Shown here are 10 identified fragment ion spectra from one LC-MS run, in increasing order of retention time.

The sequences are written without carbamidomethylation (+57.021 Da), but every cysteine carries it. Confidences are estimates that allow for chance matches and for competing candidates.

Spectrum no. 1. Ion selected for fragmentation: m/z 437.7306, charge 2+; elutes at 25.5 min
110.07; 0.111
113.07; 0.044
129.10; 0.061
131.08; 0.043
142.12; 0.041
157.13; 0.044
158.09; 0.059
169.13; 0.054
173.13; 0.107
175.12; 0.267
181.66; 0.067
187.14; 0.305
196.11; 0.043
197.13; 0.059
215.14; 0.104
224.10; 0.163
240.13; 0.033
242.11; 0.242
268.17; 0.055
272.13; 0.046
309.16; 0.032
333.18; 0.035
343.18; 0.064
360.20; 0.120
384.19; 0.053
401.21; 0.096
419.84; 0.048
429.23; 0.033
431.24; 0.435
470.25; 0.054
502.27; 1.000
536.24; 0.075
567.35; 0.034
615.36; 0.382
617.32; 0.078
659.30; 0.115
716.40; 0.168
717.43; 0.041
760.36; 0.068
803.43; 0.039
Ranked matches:
#1 GTVFHSAR - 90%
Modified residues: none | Source protein: Uncharacterized monooxygenase Rv0892 (Rv0892, P9WNG1) | Protein positions: 153-160
Interpreted peaks:
- immonium H, 110.07
- a2, 131.08
- y1-NH3, 158.09
- y1, 175.12
- b3-H2O, 240.13
- y5(2+), 309.16
- y3, 333.18
- y4, 470.25
- y5, 617.32
Likely co-fragmented peptide: ASTLAAANR/2 at m/z 437.74, with y3 360.20, y4 431.24, y5 502.27, y6 615.36, y7 716.40, y8 803.43

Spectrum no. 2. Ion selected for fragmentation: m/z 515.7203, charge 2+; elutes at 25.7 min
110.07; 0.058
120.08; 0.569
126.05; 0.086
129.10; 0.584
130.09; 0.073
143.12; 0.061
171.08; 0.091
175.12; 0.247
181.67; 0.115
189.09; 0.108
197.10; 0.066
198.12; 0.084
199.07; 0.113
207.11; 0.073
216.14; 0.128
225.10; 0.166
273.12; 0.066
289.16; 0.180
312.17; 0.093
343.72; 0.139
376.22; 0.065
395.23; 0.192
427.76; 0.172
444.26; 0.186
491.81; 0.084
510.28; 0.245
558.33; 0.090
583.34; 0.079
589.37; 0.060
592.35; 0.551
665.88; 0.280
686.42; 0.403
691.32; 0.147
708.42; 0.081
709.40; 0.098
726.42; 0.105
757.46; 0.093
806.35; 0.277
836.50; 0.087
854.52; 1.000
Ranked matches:
#1 SHDWTDNR - 98%
Modified residues: none | Source protein: Ribose-phosphate pyrophosphokinase (prs, P9WKE3) | Protein positions: 2-9
Interpreted peaks:
- immonium H, 110.07
- y1, 175.12
- a2, 197.10
- b2, 225.10
- y2, 289.16
- y5, 691.32
- y6, 806.35

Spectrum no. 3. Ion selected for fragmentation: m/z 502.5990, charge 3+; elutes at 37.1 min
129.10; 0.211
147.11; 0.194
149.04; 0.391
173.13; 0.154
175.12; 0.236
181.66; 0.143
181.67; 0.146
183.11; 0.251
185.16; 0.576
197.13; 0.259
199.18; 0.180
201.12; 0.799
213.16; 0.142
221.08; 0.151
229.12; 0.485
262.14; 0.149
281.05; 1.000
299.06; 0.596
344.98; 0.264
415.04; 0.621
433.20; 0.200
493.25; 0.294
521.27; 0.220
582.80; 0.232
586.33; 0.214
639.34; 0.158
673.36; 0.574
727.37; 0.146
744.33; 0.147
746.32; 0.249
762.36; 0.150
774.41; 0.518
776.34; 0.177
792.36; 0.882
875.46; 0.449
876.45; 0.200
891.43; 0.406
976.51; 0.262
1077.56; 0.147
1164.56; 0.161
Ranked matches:
#1 VELSTTTTSGERPK - 99%
Modified residues: none | Source protein: Putative cytochrome P450 135B1 (cyp135B1, P9WPM9) | Protein positions: 409-422
Interpreted peaks:
- y1-H2O, 129.10
- y1, 147.11
- a2, 201.12
- b2, 229.12
- y11(2+), 582.80
- y5, 586.33
- y12(2+), 639.34
- y6, 673.36
- y7, 774.41
- y8, 875.46
- y9, 976.51
- y10, 1077.56

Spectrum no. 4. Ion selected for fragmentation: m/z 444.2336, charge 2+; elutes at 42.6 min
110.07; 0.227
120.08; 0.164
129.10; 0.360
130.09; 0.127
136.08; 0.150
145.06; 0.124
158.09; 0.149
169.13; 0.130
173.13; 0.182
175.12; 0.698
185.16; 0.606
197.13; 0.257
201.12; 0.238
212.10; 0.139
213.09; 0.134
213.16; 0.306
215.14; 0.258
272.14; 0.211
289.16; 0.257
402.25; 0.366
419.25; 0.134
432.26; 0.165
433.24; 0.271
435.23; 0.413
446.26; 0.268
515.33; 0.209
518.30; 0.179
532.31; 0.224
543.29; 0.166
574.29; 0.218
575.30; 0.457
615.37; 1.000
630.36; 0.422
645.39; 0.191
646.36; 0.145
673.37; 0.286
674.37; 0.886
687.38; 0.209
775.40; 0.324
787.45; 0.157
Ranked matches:
#1 QEDLLNR - 99%
Modified residues: none | Source protein: Sterol 14alpha-demethylase (cyp51, P9WPP9) | Protein positions: 375-381
Interpreted peaks:
- y1-NH3, 158.09
- y1, 175.12
- y2-NH3, 272.14
- y2, 289.16
- y3, 402.25
- p-H2O(2+), 435.23
- y4, 515.33
- y5, 630.36

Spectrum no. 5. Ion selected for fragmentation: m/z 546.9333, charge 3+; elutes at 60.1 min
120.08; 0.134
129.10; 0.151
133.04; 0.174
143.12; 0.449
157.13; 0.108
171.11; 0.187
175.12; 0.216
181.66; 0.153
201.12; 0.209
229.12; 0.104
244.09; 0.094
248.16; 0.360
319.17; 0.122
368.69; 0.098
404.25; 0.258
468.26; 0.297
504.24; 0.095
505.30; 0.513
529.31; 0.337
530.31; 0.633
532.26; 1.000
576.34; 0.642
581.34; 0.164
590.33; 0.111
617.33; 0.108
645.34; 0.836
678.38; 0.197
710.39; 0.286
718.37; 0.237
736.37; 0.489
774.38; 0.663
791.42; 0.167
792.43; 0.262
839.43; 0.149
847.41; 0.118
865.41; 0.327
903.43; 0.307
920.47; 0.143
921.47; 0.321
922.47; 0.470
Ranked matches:
#1 M[Oxidation]RLDLEECATGVTK - 99%
Modified residues: oxidation on M1 | Source protein: Chaperone protein DnaJ 2 (dnaJ2, P9WNV7) | Protein positions: 122-135
Interpreted peaks:
- y1-H2O, 129.10
- immonium C(cam), 133.04
- internal VT, 201.12
- internal LD, 229.12
- y2, 248.16
- y7(2+), 368.69
- y4, 404.25
- b4-CH4SO, 468.26
- y5, 505.30
- b4, 532.26
- y6, 576.34
- b5-CH4SO, 581.34
- b5, 645.34
- b6-CH4SO, 710.39
- y7, 736.37
- b6, 774.38
- b7-CH4SO, 839.43
- y8-H2O, 847.41
- y8, 865.41
- b7, 903.43

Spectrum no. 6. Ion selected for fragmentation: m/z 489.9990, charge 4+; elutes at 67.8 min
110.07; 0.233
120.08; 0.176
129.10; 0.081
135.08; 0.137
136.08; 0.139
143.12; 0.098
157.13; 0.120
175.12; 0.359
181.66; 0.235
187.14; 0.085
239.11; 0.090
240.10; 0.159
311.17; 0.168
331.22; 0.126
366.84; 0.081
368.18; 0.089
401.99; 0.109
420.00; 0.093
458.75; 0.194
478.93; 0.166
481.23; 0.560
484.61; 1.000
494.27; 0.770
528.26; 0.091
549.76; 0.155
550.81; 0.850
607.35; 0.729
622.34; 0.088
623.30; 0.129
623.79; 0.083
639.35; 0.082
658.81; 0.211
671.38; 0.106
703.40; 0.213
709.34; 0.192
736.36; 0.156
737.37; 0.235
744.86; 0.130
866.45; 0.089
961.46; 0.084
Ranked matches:
#1 QGAVLATAFHPEMTGDRR - 99%
Modified residues: none | Source protein: Pyridoxal 5'-phosphate synthase subunit PdxT (pdxT, P9WII7) | Protein positions: 168-185
Interpreted peaks:
- immonium H, 110.07
- immonium F, 120.08
- y1, 175.12
- b3-H2O, 239.11
- b3-NH3, 240.10
- y2, 331.22
- y9(3+), 366.84
- y6(2+), 368.18
- y8(2+), 481.23
- y9(2+), 549.76
- y11(2+), 658.81
- y12(2+), 709.34
- y13(2+), 744.86
- y8, 961.46

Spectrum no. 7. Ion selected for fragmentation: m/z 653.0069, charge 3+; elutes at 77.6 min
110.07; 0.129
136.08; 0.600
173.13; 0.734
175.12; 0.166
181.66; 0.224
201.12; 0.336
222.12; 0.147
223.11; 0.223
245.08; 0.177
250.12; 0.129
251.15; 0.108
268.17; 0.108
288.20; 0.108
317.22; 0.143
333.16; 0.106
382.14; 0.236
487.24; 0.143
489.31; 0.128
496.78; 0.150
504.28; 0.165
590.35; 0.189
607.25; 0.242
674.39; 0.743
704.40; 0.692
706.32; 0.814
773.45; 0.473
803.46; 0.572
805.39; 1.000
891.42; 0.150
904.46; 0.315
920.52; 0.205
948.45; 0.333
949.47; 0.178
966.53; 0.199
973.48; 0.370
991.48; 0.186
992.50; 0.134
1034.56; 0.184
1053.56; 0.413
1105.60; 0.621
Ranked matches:
#1 DEHPGAVVVSYVNTTAAVK - 99%
Modified residues: none | Source protein: Quinolinate synthase (nadA, P9WJK1) | Protein positions: 130-148
Interpreted peaks:
- immonium H, 110.07
- immonium Y, 136.08
- b2, 245.08
- y3, 317.22
- b3, 382.14
- b10-H2O(2+), 487.24
- y5, 489.31
- y6, 590.35
- b6, 607.25
- y7, 704.40
- b7, 706.32
- y8, 803.46
- b8, 805.39
- b9, 904.46
- y9, 966.53
- b10-H2O, 973.48
- b10, 991.48
- y10, 1053.56
Likely co-fragmented peptide: TVANFVGLAQGTK/2 at m/z 653.36, with b2 201.12, y5 504.28, y7 674.39, y8 773.45, y10 1034.56, y11 1105.60

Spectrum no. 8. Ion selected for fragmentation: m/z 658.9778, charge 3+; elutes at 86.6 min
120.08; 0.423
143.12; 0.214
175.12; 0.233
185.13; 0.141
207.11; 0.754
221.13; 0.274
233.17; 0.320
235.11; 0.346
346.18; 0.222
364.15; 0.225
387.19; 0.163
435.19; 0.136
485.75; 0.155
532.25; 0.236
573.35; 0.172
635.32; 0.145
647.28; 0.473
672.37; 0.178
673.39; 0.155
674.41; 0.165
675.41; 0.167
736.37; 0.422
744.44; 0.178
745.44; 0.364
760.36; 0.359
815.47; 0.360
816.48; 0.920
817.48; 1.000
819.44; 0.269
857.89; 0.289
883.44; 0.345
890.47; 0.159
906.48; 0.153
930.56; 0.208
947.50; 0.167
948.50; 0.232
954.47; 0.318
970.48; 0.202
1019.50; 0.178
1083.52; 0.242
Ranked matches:
#1 FITEAHGCWLIDADGNR - 90%
Modified residues: only the fixed ones | Source protein: Glutamate-1-semialdehyde 2,1-aminomutase (hemL, P9WMN9) | Protein positions: 49-65
Interpreted peaks:
- immonium F, 120.08
- y1, 175.12
- a2, 233.17
- y3, 346.18
- y5, 532.25
- y6, 647.28
- y7, 760.36
- y15(2+), 857.89
Likely co-fragmented peptide: SFEAFTDVVM[Oxidation]R/2 at m/z 659.31, with b2 235.11, b3 364.15, b4 435.19, y5 635.32, y6 736.37, y7 883.44, y8 954.47, y9 1083.52

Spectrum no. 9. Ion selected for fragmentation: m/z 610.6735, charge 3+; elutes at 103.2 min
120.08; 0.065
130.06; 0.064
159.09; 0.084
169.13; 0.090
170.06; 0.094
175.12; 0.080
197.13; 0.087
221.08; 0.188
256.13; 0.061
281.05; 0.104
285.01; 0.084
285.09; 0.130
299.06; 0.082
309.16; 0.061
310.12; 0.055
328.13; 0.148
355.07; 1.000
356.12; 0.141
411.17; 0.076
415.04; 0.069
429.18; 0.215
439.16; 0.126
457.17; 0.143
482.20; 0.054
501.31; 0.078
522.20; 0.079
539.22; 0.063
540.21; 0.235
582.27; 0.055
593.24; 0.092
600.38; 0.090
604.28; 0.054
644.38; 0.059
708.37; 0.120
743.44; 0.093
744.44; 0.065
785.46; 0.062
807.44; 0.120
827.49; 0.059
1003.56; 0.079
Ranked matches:
#1 ELAELTGIPVVTTLM[Oxidation]AR - 90%
Modified residues: oxidation on M15 | Source protein: Acetolactate synthase large subunit IlvB1 (ilvB1, P9WG41) | Protein positions: 260-276
Interpreted peaks:
- y1, 175.12
- y6, 708.37
- y7-CH4SO, 743.44
- y7, 807.44
- y9, 1003.56

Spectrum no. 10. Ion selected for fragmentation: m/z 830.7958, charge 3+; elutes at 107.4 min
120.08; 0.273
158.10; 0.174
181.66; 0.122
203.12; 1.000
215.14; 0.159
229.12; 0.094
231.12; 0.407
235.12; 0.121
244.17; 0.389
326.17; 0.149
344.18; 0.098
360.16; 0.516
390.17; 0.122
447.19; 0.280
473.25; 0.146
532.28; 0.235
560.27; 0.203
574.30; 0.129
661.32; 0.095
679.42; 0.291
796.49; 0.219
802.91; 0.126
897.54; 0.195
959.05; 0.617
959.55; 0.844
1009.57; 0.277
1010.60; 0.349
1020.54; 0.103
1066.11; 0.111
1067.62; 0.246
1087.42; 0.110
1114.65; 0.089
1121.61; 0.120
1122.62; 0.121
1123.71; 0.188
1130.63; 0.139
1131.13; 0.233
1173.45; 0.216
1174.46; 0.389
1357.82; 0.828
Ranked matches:
#1 MVELTPYEGIPHLITPIITQPK - 90%
Modified residues: none | Source protein: DNA translocase FtsK (ftsK, P9WNA3) | Protein positions: 528-549
Interpreted peaks:
- a2, 203.12
- internal LT, 215.14
- internal VE, 229.12
- b2, 231.12
- internal PH, 235.12
- y2, 244.17
- internal ELT-H2O, 326.17
- internal ELT, 344.18
- b3, 360.16
- internal PYE, 390.17
- internal PYEG, 447.19
- internal PYEGI, 560.27
- b5, 574.30
- y12(2+), 679.42
- y7, 796.49
- y8, 897.54
- y17(2+), 959.05
- y17(2+) 13C, 959.55
- b18(2+), 1009.57
- y19(2+), 1066.11
- y10, 1123.71
- y20(2+), 1130.63
- y20(2+) 13C, 1131.13
- y12, 1357.82

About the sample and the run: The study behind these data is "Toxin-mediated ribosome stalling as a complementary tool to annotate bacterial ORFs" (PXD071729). The biological source of the sample is Mycobacterium tuberculosis H37Rv. Cleaved with trypsin. Tandem mass spectra were obtained on Orbitrap Eclipse.